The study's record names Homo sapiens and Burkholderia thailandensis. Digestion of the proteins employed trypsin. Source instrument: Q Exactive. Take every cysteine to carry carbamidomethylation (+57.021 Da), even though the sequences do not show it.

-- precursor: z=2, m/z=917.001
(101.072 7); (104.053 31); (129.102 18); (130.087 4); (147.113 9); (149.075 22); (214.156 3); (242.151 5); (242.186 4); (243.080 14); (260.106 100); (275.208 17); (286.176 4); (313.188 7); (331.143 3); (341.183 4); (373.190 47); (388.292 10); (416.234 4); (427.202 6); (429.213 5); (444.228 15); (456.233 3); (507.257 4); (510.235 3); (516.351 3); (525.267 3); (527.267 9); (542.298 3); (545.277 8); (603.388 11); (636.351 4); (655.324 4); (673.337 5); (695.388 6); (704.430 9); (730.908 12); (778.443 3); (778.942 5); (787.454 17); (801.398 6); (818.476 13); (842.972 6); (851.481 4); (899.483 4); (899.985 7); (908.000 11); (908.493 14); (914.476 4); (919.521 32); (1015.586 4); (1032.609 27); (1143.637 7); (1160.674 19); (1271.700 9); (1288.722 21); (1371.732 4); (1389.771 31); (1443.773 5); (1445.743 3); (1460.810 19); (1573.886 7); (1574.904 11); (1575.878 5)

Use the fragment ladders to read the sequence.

Precursor neutral mass is 1831.987 Da (m/z 917.001, charge state 2+).

y series, C-terminal end first, starting from the mass of water plus a proton (19.018):
y1 147.113: +128.095 = K
y2 275.208: +128.095 = K
y3 388.292: +113.084 = L/I
y4 516.351: +128.059 = Q
y5 603.388: +87.037 = S
y6 704.430: +101.042 = T
y7 818.476: +114.046 = N
y8 919.521: +101.045 = T
y9 1032.609: +113.088 = L/I
y10 1160.674: +128.065 = Q
y11 1288.722: +128.048 = Q
y12 1389.771: +101.049 = T
y13 1460.810: +71.039 = A
y14 1573.886: +113.076 = L/I
Whole peptide (MH+) minus the last y ion: 259.11 = maybe C(+57.02) + V, or M + Q; order not shown

Reading from the N-terminal end, the b series starts at a proton (1.007):
b2 260.106: +259.099 = maybe C(+57.02) + V, or M + Q; order not shown
b3 373.190: +113.084 = L/I
b4 444.228: +71.038 = A
b5 545.277: +101.049 = T
b6 673.337: +128.060 = Q
b7 801.398: +128.061 = Q
b8 914.476: +113.078 = L/I

Together the steps give <gap 259.099>LATQQLTNTSQLKK, with each open stretch written as its mass. L = Leu or Ile.

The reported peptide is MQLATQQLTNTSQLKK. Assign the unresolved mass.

259.099: MQ, 259.099 by calculation
The peptide's calculated mass is 1831.983 Da.

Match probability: 0.99
What each peak is:
  101.072 immonium Q
  104.053 immonium M
  129.102 y1-H2O
  130.087 y1-NH3
  147.113 y1
  214.156 internal-QL-CO
  242.151 internal-QL
  242.186 internal-LK
  243.080 b2-NH3
  260.106 b2
  275.208 y2
  286.176 internal-LAT
  313.188 internal-QLA
  373.190 b3
  388.292 y3
  416.234 a4
  427.202 b4-NH3
  429.213 internal-ATQQ
  444.228 b4
  516.351 y4
  527.267 b5-H2O
  545.277 b5
  603.388 y5
  636.351 y11-NH3++
  655.324 b6-H2O
  673.337 b6
  695.388 y12++
  704.430 y6
  730.908 y13++
  778.443 y14-H2O++
  778.942 y14-NH3++
  787.454 y14++
  801.398 b7
  818.476 y7
  842.972 y15-NH3++
  851.481 y15++
  908.000 p-H2O++
  908.493 p-NH3++
  914.476 b8
  919.521 y8
  1015.586 y9-NH3
  1032.609 y9
  1143.637 y10-NH3
  1160.674 y10
  1271.700 y11-NH3
  1288.722 y11
  1389.771 y12
  1443.773 y13-NH3
  1460.810 y13
  1573.886 y14